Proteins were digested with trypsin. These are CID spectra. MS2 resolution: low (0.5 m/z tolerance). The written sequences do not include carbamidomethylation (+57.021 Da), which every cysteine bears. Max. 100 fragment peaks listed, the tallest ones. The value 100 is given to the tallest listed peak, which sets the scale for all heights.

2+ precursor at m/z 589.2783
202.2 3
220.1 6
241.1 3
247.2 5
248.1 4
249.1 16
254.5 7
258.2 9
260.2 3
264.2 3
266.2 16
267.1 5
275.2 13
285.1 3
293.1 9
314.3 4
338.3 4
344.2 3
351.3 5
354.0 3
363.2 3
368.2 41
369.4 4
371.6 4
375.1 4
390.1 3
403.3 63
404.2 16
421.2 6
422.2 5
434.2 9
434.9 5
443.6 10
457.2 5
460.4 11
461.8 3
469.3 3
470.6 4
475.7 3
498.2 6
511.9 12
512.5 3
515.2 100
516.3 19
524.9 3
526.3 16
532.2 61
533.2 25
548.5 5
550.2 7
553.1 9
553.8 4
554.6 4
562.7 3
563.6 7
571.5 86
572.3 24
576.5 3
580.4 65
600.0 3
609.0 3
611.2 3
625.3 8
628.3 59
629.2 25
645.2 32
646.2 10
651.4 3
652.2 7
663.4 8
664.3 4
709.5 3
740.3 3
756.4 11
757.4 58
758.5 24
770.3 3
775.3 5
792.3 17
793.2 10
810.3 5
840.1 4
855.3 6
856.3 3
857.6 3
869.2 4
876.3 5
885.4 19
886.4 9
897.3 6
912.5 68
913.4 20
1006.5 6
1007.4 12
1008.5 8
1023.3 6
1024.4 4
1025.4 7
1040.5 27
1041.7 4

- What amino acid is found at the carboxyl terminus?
  Lysine, written K.

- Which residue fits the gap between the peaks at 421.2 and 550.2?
  gap=129.0; residue=glutamate (E); residue mass=129.0

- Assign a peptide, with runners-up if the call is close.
  EYQELM[+15.9949]NTK[+6.0201], very strong, 99%

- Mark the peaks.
  y3 = 368.2 | y4 = 515.2 | y4^2 = 258.2 | y5 = 628.3 | y6 = 757.4 | y7 = 885.4 | b2 = 293.1 | b3 = 421.2 | b4 = 550.2 | b5 = 663.4 | b6 = 810.3 | b8 = 1025.4 | y4-NH3 = 498.2 | y4-H2O^2 = 249.1 | y7-H2O^2 = 434.2 | b2-H2O = 275.2 | b4-H2O = 532.2 | b5-H2O = 645.2 | b6-H2O = 792.3 | b8-H2O = 1007.4 | precursor-H2O^2 = 580.4 | y3 isotope = 369.4 | y4 isotope = 516.3 | y5 isotope = 629.2 | b5 isotope = 664.3 | y6 isotope = 758.5 | b6-H2O isotope = 793.2 | y7 isotope = 886.4 | b8-H2O isotope = 1008.5

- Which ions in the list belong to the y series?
  y3, y4, y5, y6 and y7.

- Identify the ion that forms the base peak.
  The peak at m/z 515.2 is assigned to y4, which represents the last 4 residues (MNTK), charge 1+.